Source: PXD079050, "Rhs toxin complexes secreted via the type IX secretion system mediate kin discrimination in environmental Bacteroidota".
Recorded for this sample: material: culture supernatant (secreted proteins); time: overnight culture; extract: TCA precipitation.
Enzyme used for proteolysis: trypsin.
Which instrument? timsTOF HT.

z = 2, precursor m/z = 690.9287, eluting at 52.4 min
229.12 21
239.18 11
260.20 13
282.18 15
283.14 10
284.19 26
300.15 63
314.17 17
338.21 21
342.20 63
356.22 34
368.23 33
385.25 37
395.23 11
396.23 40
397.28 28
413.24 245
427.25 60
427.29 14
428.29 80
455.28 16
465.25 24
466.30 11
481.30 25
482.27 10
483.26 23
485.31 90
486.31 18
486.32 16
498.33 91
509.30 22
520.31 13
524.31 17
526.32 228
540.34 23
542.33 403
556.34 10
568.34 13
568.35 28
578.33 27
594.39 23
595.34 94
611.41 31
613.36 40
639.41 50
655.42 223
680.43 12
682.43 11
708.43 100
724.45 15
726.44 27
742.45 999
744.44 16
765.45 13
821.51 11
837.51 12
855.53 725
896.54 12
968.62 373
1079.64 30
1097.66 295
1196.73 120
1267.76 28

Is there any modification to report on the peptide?
No, nothing to report.

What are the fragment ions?
260.20 = y2+; 428.29 = y4+; 485.31 = y5+; 542.33 = y6+; 655.42 = y7+; 742.45 = y8+; 855.53 = y9+; 968.62 = y10+; 1097.66 = y11+; 1196.73 = y12+; 1267.76 = y13+; 284.19 = b3+; 413.24 = b4+; 526.32 = b5+; 639.41 = b6+; 726.44 = b7+; 896.54 = b9+; 724.45 = y8-H2O+; 837.51 = y9-H2O+; 1079.64 = y11-H2O+; 395.23 = b4-H2O+; 708.43 = b7-H2O+; 821.51 = b8-H2O+; 385.25 = a4+; 498.33 = a5+; 611.41 = a6+; 229.12 = int VE; 282.18 = int PAL; 283.14 = int GGPA; 300.15 = int AVE; 338.21 = int ELI-H2O; 342.20 = int VEL; 356.22 = int ELI

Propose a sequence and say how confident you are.
LAVELISIGGPALK
Match confidence: firm

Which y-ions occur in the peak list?
y2, y4, y5, y6, y7, y8, y9, y10, y11, y12 and y13.

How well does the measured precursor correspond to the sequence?
The deviation from the calculated m/z of 690.9267 is +2.9 ppm.

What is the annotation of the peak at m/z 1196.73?
The signal at m/z 1196.73 corresponds to y12+, namely the last 12 residues (VELISIGGPALK), charge 1+.

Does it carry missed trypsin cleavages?
No.